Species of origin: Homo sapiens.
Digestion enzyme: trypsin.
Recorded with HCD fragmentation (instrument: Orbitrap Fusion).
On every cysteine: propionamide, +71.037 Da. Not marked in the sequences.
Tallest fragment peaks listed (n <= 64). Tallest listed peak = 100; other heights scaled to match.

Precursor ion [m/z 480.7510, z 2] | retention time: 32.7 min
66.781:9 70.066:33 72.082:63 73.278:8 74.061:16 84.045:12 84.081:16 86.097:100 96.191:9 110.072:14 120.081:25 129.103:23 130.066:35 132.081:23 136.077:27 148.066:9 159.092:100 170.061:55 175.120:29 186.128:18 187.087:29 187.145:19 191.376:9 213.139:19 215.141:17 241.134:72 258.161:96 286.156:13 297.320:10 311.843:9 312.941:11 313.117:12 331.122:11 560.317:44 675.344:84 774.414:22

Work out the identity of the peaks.
y1+ +R 175.120 | y4+ +EKQ 560.317 | y5+ +D 675.344 | y6+ +V 774.414 | b2+ +WV 286.156 | a2+ 258.161 | imm V 72.082 | imm E-H2O 84.045 | imm K-NH3 84.081 | imm W 159.092

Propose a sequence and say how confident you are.
* WVDEKQR: 98%

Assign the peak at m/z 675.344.
m/z 675.344 = y5+; the last 5 residues (DEKQR), charge 1+.

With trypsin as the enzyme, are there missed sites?
1, located after K5.

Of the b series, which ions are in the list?
b2.